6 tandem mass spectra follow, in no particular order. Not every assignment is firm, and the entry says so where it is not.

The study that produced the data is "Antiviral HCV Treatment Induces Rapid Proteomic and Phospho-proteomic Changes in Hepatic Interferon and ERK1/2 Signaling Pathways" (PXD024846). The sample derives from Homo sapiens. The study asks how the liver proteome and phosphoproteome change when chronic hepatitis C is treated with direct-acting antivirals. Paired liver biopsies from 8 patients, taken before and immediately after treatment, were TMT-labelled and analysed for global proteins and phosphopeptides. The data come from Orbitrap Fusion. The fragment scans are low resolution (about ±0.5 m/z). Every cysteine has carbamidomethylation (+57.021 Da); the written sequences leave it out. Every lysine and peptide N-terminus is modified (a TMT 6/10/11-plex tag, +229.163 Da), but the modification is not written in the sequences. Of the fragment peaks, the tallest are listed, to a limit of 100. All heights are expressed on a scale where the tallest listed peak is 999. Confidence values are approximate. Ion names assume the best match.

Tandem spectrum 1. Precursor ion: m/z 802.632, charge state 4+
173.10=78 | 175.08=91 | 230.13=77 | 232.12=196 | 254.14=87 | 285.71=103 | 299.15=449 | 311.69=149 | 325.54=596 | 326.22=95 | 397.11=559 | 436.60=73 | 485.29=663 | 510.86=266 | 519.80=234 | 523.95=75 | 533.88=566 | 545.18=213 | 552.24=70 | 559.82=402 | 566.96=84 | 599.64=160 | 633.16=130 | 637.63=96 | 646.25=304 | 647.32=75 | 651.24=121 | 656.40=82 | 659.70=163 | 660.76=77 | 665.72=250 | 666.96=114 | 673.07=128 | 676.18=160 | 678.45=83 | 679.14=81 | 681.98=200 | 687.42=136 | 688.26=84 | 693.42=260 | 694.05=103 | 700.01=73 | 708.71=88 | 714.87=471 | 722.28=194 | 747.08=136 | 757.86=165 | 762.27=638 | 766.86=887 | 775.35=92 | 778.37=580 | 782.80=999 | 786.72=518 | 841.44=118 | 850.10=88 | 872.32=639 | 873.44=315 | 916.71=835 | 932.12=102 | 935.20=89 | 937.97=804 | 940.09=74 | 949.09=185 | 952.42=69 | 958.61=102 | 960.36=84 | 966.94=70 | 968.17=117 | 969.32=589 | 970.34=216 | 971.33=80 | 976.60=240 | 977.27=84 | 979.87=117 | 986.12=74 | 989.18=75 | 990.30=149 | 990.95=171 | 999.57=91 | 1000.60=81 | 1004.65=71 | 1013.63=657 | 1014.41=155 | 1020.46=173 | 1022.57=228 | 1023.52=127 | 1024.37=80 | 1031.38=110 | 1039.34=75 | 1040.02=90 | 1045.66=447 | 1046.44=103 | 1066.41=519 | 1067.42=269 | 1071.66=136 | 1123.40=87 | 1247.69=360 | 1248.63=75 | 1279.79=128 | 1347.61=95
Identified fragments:
| m/z | ion |
|---|---|
| 175.08 | y1 |
| 232.12 | y2 |
| 545.18 | y5 |
| 646.25 | y6 |
| 775.35 | y7 |
| 872.32 | y8 |
| 436.60 | y8 2+ |
| 969.32 | y9 |
| 485.29 | y9 2+ |
| 1066.41 | y10 |
| 533.88 | y10 2+ |
| 1045.66 | y19 2+ |
| 1279.79 | y23 2+ |
| 937.97 | y25 3+ |
| 397.11 | b1 |
| 559.82 | b7 2+ |
| 1071.66 | b16 2+ |
| 714.87 | b16 3+ |
| 552.24 | b3-H3PO4 |
| 1020.46 | b7-H3PO4 |
| 510.86 | b7-H3PO4 2+ |
| 673.07 | b10-H3PO4 2+ |
| 850.10 | b13-H3PO4 2+ |
| 949.09 | b15-H3PO4 2+ |
| 1022.57 | b16-H3PO4 2+ |
| 325.54 | b3 2+ or b4-H3PO4 2+ |
| 778.37 | precursor-H3PO4 4+ |
| 647.32 | y6 isotope |
| 873.44 | y8 isotope |
| 970.34 | y9 isotope |
| 1067.42 | y10 isotope |
Sequence: S[+79.9663]PRPQQDPARPQEPTM[+15.9949]PPPETPSEGR
Confidence in the match: 99%
Chemical formula: C129[13C]4H213N39[15N]O48PS

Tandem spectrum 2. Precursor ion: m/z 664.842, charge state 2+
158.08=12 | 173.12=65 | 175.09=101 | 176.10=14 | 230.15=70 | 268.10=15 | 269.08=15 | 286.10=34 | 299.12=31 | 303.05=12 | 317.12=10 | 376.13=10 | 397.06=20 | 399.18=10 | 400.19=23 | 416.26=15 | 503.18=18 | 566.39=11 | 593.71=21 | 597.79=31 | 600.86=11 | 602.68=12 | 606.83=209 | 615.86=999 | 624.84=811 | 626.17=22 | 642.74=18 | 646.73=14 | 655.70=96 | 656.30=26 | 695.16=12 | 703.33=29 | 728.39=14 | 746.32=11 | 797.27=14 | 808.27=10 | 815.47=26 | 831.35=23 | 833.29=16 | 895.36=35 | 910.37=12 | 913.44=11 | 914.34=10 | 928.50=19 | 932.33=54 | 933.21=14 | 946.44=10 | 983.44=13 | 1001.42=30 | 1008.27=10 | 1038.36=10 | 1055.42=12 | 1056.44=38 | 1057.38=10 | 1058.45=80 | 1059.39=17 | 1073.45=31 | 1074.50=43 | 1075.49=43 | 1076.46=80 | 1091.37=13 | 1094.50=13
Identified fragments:
| m/z | ion |
|---|---|
| 175.09 | y1 |
| 703.33 | y6 |
| 831.35 | y7 |
| 932.33 | y8 |
| 397.06 | b1 |
| 626.17 | b3 |
| 286.10 | y2-NH3 |
| 400.19 | b2-H3PO4 |
| 728.39 | b5-H3PO4 |
| 815.47 | b6-H3PO4 |
| 895.36 | b6-H2O |
| 928.50 | b7-H3PO4 |
| 1056.44 | b8-H3PO4 |
| 615.86 | precursor-H3PO4 2+ |
| 655.70 | precursor-H2O 2+ |
| 933.21 | y8 isotope |
| 1057.38 | b8-H3PO4 isotope |
Sequence: S[+79.9663]TQSLSLQR
Confidence in the match: 85%
Competing matches: ST[+79.9663]QSLSLQR 10%
The fragments leave the site open.
Chemical formula: C49[13C]4H95N15[15N]O21P

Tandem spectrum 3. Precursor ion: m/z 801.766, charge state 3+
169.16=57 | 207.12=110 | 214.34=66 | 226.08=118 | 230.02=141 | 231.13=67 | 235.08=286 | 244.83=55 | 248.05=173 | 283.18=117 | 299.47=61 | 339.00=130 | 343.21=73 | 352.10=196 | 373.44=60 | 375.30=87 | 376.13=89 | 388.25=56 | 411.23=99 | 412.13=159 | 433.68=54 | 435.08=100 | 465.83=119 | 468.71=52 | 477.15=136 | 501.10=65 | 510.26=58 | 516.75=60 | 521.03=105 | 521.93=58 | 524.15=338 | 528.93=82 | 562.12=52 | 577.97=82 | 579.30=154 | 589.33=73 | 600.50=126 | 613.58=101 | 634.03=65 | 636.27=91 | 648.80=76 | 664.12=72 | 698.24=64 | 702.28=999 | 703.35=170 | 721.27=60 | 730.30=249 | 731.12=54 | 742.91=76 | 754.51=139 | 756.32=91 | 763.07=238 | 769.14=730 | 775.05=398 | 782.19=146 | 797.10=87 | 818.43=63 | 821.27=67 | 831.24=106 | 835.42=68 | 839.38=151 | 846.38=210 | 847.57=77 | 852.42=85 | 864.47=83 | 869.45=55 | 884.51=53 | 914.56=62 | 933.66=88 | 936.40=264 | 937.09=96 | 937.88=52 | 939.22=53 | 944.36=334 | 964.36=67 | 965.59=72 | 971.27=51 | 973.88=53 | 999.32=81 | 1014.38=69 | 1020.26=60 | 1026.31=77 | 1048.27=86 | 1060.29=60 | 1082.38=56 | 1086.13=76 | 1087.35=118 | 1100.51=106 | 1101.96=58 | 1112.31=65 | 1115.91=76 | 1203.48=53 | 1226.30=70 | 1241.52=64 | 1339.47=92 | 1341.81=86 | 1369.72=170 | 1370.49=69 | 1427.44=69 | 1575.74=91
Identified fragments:
| m/z | ion |
|---|---|
| 376.13 | y1 |
| 477.15 | y2 |
| 702.28 | y4 |
| 839.38 | y5 |
| 936.40 | y6 |
| 468.71 | y6 2+ |
| 589.33 | y8 2+ |
| 730.30 | y12 2+ |
| 343.21 | b1 |
| 510.26 | b2 |
| 831.24 | b5 |
| 944.36 | b6 |
| 1112.31 | b8 |
| 613.58 | b10 2+ |
| 1339.47 | b11 |
| 821.27 | y5-H2O |
| 721.27 | y12-H2O 2+ |
| 412.13 | b2-H3PO4 |
| 756.32 | b4-H2O |
| 846.38 | b6-H3PO4 |
| 1241.52 | b11-H3PO4 |
| 1369.72 | b12-H3PO4 |
| 965.59 | b17-H3PO4 2+ |
| 769.14 | precursor-H3PO4 3+ |
| 703.35 | y4 isotope |
| 847.57 | b6-H3PO4 isotope |
Sequence: IS[+79.9663]TYGLPAGGIQPHPQTK
Confidence in the match: 98%
Chemical formula: C100[13C]8H174N25[15N]2O32P

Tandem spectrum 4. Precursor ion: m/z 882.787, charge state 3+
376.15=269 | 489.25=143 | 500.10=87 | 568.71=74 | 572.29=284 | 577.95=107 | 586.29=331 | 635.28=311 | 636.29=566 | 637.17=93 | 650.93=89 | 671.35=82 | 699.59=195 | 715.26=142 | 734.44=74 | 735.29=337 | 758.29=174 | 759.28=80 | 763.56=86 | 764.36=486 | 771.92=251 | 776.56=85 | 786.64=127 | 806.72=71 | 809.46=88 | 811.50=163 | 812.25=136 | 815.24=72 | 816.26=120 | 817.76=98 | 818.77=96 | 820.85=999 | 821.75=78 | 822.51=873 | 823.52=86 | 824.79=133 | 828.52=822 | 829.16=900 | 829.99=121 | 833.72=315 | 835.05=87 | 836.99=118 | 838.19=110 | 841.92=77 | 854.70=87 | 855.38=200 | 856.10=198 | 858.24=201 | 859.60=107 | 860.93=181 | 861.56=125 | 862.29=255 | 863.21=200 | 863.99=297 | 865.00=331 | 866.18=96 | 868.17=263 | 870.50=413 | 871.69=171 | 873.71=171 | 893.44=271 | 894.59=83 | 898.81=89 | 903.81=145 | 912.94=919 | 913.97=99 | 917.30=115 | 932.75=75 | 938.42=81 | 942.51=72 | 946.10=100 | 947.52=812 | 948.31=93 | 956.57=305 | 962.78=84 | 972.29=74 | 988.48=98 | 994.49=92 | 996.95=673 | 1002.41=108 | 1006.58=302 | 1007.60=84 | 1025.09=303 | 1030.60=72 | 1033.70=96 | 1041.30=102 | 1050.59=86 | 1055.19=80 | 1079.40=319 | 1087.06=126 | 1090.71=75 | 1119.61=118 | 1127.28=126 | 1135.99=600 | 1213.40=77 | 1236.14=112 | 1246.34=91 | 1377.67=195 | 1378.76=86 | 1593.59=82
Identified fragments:
| m/z | ion |
|---|---|
| 376.15 | y1 |
| 489.25 | y2 |
| 636.29 | y3 |
| 735.29 | y4 |
| 822.51 | y5 |
| 893.44 | y6 |
| 1006.58 | y7 |
| 1119.61 | y8 |
| 1377.67 | y10 |
| 1025.09 | y16 2+ |
| 577.95 | b8 2+ |
| 635.28 | b9 2+ |
| 764.36 | b11 2+ |
| 820.85 | b12 2+ |
| 912.94 | b14 2+ |
| 956.57 | b15 2+ |
| 1079.40 | b17 2+ |
| 1135.99 | b18 2+ |
| 988.48 | y7-H2O |
| 500.10 | b3-H3PO4 |
| 586.29 | b9-H3PO4 2+ |
| 650.93 | b10-H3PO4 2+ |
| 715.26 | b11-H3PO4 2+ |
| 771.92 | b12-H3PO4 2+ |
| 828.52 | b13-H3PO4 2+ |
| 863.99 | b14-H3PO4 2+ |
| 903.81 | b14-H2O 2+ |
| 947.52 | b15-H2O 2+ |
| 1030.60 | b17-H3PO4 2+ |
| 1087.06 | b18-H3PO4 2+ |
| 996.95 | y15 2+ or b16-H2O 2+ |
| 823.52 | y5 isotope |
| 894.59 | y6 isotope |
| 1007.60 | y7 isotope |
| 1378.76 | y10 isotope |
Sequence: SNS[+79.9663]GRELTDEEILASVM[+15.9949]IK
Confidence in the match: 45%
Competing matches: S[+79.9663]NSGRELTDEEILASVM[+15.9949]IK 35%; SNSGRELT[+79.9663]DEEILASVM[+15.9949]IK 15%
The fragments leave the site open.

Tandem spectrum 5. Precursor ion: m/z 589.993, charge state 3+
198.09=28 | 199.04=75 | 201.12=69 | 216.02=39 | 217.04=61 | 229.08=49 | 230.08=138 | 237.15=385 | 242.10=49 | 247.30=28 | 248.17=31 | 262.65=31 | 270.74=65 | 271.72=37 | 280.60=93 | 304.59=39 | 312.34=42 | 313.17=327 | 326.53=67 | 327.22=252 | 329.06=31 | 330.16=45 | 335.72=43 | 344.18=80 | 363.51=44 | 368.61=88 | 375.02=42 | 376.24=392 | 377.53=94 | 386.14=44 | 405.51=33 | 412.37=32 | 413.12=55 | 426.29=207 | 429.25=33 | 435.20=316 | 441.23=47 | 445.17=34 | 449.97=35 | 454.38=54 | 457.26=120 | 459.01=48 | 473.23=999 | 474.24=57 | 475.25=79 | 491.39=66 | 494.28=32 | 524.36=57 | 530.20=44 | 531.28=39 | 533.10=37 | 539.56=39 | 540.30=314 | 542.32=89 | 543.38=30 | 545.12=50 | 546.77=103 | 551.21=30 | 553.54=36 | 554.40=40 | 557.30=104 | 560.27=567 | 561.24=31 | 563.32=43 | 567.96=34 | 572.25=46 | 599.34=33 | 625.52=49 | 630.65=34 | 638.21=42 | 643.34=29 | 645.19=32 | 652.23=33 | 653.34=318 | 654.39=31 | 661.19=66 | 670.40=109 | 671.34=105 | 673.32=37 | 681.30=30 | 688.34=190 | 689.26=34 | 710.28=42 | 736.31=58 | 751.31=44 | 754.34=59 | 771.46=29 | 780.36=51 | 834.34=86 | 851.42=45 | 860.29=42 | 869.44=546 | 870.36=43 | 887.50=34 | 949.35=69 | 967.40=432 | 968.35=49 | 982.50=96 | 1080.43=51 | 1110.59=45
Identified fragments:
| m/z | ion |
|---|---|
| 376.24 | y1 |
| 473.23 | y2 |
| 237.15 | y2 2+ |
| 560.27 | y3 |
| 280.60 | y3 2+ |
| 688.34 | y4 |
| 344.18 | b1 |
| 457.26 | b2 |
| 638.21 | b3 |
| 751.31 | b4 |
| 967.40 | b6 |
| 1080.43 | b7 |
| 542.32 | y3-H2O |
| 670.40 | y4-H2O |
| 540.30 | b3-H3PO4 |
| 653.34 | b4-H3PO4 |
| 327.22 | b4-H3PO4 2+ |
| 834.34 | b5-H2O |
| 377.53 | b5-H3PO4 2+ |
| 869.44 | b6-H3PO4 |
| 435.20 | b6-H3PO4 2+ |
| 982.50 | b7-H3PO4 |
| 1110.59 | b8-H3PO4 |
| 429.25 | a2 |
| 474.24 | y2 isotope |
| 543.38 | y3-H2O isotope |
| 561.24 | y3 isotope |
| 654.39 | b4-H3PO4 isotope |
| 689.26 | y4 isotope |
| 870.36 | b6-H3PO4 isotope |
| 968.35 | b6 isotope |
Sequence: NLT[+79.9663]LTDLQSPK
Confidence in the match: 99%
Chemical formula: C69[13C]8H133N16[15N]2O26P

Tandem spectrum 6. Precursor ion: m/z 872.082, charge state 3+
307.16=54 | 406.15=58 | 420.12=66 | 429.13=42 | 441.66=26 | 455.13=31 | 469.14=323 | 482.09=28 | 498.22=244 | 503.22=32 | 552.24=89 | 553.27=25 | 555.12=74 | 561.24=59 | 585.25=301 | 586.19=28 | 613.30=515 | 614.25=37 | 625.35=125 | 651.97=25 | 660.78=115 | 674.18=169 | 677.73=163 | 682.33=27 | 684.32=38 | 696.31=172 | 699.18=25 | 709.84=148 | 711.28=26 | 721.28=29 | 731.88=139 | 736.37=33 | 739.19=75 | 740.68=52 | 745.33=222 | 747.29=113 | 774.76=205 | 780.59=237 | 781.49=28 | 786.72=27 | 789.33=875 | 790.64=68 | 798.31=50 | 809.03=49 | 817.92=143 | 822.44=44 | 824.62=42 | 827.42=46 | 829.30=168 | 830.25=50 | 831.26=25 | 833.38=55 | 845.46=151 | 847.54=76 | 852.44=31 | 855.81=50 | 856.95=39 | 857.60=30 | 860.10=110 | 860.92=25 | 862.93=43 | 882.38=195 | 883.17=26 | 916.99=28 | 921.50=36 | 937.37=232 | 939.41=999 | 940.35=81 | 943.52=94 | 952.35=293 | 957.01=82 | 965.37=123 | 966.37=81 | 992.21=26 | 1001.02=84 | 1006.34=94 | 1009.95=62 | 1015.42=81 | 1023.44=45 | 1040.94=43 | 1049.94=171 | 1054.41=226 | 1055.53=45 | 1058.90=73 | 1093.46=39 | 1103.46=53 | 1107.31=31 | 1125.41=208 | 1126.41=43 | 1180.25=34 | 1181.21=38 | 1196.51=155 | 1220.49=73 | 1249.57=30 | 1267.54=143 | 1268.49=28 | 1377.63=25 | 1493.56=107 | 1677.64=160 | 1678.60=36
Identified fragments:
| m/z | ion |
|---|---|
| 498.22 | y4 |
| 585.25 | y5 |
| 684.32 | y6 |
| 882.38 | y8 |
| 441.66 | y8 2+ |
| 939.41 | y9 |
| 1054.41 | y10 |
| 1125.41 | y11 |
| 1196.51 | y12 |
| 1267.54 | y13 |
| 1493.56 | y15 |
| 747.29 | y15 2+ |
| 1677.64 | y17 |
| 952.35 | y19 2+ |
| 711.28 | b4 |
| 937.37 | b6 |
| 674.18 | b10 2+ |
| 709.84 | b11 2+ |
| 745.33 | b12 2+ |
| 1220.49 | b22 2+ |
| 921.50 | y9-H2O |
| 943.52 | y19-H2O 2+ |
| 613.30 | b4-H3PO4 |
| 307.16 | b4-H3PO4 2+ |
| 420.12 | b6-H3PO4 2+ |
| 1023.44 | b8-H3PO4 |
| 1103.46 | b8-H2O |
| 660.78 | b11-H3PO4 2+ |
| 696.31 | b12-H3PO4 2+ |
| 731.88 | b13-H3PO4 2+ |
| 789.33 | b14-H3PO4 2+ |
| 829.30 | b14-H2O 2+ |
| 817.92 | b15-H3PO4 2+ |
| 916.99 | b17-H3PO4 2+ |
| 957.01 | b17-H2O 2+ |
| 1009.95 | b19-H3PO4 2+ |
| 1049.94 | b19-H2O 2+ |
| 469.14 | b6 2+ or b7-H3PO4 2+ |
| 625.35 | b10-H3PO4 2+ or y13-H2O 2+ |
| 1006.34 | b18-H2O 2+ or a7 |
| 1015.42 | b18 2+ or y21-H3PO4 2+ |
| 586.19 | y5 isotope |
| 614.25 | b4-H3PO4 isotope |
| 940.35 | y9 isotope |
| 1055.53 | y10 isotope |
| 1126.41 | y11 isotope |
| 1268.49 | y13 isotope |
| 1678.60 | y17 isotope |
Sequence: TRGS[+79.9663]PEPSPEAAADGPTVSPPER
Confidence in the match: 90%
Competing matches: T[+79.9663]RGSPEPSPEAAADGPTVSPPER 5%
The fragments leave the site open.
Chemical formula: C104[13C]4H174N30[15N]O42P